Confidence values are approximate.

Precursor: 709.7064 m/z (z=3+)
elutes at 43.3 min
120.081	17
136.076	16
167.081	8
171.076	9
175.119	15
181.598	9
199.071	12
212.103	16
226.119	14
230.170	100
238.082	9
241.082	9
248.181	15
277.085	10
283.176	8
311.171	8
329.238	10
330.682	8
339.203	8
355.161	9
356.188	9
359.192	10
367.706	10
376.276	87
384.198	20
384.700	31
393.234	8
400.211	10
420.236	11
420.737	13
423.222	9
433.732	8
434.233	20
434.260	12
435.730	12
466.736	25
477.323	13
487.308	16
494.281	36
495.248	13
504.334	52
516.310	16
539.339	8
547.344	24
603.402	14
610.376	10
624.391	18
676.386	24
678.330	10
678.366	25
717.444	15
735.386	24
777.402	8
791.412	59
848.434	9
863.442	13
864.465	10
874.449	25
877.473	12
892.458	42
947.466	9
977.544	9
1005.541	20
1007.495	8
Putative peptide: [TMT6plex]-FGIEDTLM[Oxidation]EENVQK[TMT6plex] (very strong)
Molecular formula: C87[13C]8H153N19[15N]2O31S
Calculated mass: 2126.0971 Da
Error: +0.1 ppm
Share of listed intensity explained: 46%
Bond coverage: 10 of 13
Taxon: Rattus norvegicus
Neutral mass: 2126.097 Da
Peaks accounted for: 120.081 -> immonium F, 230.170 -> cleaved tag, 376.276 -> y1+, 434.260 -> b2+, 487.308 -> y2-NH3+, 504.334 -> y2+, 547.344 -> b3+, 603.402 -> y3+, 676.386 -> b4+, 717.444 -> y4+, 791.412 -> b5+, 864.465 -> a6+, 874.449 -> b6-H2O+, 892.458 -> b6+, 977.544 -> a7+, 1005.541 -> b7+

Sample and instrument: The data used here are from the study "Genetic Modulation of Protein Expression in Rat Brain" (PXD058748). The sample comes from Rattus norvegicus. For digestion, trypsin was used. Mass spectrometer Orbitrap Fusion, fragmentation HCD.